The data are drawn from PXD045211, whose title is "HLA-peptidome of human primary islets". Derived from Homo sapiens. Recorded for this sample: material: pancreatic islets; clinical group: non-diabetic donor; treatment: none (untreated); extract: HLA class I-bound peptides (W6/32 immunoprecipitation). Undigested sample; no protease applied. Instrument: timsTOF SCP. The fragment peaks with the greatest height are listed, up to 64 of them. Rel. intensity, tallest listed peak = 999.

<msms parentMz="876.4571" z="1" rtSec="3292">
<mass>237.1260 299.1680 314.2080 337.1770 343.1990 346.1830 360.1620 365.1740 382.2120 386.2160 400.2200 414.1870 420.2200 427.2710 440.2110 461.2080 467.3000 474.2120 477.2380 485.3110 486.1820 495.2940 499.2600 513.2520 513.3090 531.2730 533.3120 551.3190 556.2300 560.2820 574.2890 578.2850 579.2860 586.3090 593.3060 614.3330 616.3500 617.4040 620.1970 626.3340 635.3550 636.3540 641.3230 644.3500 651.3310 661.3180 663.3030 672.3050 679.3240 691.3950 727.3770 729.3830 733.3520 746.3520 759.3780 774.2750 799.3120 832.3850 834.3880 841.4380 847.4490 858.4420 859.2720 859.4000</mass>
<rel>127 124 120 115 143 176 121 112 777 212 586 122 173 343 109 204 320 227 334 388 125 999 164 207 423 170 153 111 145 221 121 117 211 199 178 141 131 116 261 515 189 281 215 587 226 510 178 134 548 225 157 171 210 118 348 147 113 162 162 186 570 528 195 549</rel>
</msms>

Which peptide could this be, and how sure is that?
GQITLMDV
Conf.: 99%

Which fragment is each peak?
299.1680: b3, 343.1990: QIT internal, 346.1830: TLM internal, 360.1620: LMD internal, 382.2120: b4-H2O, 400.2200: b4, 461.2080: TLMD internal, 477.2380: y4, 485.3110: a5, 495.2940: b5-H2O, 513.3090: b5, 560.2820: y5-H2O, 578.2850: y5, 616.3500: a6, 626.3340: b6-H2O, 644.3500: b6, 691.3950: y6, 759.3780: b7, 858.4420: parent-H2O, 859.4000: parent-NH3

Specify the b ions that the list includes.
b3, b4, b5, b6 and b7.

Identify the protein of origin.
Ras-specific guanine nucleotide-releasing factor RalGPS2 (RALGPS2, Q86X27), residues 55 to 62.